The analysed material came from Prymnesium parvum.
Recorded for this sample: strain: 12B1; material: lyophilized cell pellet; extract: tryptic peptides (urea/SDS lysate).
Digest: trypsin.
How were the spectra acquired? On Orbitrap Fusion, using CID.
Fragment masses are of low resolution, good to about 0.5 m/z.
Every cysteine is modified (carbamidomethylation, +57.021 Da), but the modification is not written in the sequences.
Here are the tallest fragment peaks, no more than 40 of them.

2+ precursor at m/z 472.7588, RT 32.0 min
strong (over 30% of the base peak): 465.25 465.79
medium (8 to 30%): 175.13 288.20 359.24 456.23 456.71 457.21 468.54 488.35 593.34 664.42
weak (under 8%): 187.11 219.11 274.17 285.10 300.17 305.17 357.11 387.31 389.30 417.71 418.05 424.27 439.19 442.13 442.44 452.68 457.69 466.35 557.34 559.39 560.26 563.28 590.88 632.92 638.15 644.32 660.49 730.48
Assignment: AAAATAEALR - high, 90%; else EQQAVTIR - very low, 5%
Modified residues: none; Intensity explained: 19%; Cleavages seen: 6 of 9; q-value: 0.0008; Protein match: Uncharacterized protein (AB1Y20_005409, A0AB34J5W7); Location: 66-75; Order not shown by the fragments: none
Fragment annotation (best match): {"y2": 288.20, "y3": 359.24, "y1": 175.13, "y4": 488.35, "b6-H2O": 439.19, "b4": 285.10, "y6": 660.49, "y5": 559.39}